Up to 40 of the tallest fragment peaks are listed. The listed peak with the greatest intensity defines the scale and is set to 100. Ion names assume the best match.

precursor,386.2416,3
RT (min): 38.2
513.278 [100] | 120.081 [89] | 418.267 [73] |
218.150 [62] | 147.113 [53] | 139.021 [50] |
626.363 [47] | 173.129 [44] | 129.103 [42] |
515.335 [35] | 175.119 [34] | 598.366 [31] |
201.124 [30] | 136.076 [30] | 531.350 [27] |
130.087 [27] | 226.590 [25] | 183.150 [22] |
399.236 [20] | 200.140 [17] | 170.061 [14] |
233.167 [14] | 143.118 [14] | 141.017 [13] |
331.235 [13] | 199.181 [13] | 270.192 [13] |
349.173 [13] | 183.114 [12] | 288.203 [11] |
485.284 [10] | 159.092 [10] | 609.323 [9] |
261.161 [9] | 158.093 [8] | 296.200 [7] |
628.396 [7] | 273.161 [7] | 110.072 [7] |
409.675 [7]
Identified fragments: 147.113 y1 +K, 218.150 y2 +A, 331.235 y3 +L, 418.267 y4 +S, 531.350 y5 +L, 270.192 b2 +RL, 399.236 b3 +E, 513.278 b4 +N, 626.363 b5 +L, 129.103 y1-H2O, 130.087 y1-NH3, 200.140 y2-H2O, 201.124 y2-NH3, 485.284 a4, 598.366 a5
Proposed sequence: RLENLLSLAK (confidence 0.99)
Mods: none | Precursor error: +4.7 ppm | Cleavages seen: 8 of 9 | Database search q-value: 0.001

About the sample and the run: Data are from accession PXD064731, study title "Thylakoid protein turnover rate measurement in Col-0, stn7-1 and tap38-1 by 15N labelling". Organism(s): Arabidopsis thaliana. Sample conditions: strain: Col-0; genotype: wild type; treatment: 15N metabolic labelling. The peptides result from digestion with trypsin. Mass spectrometer: Orbitrap Exploris 240. Fragmentation method: HCD.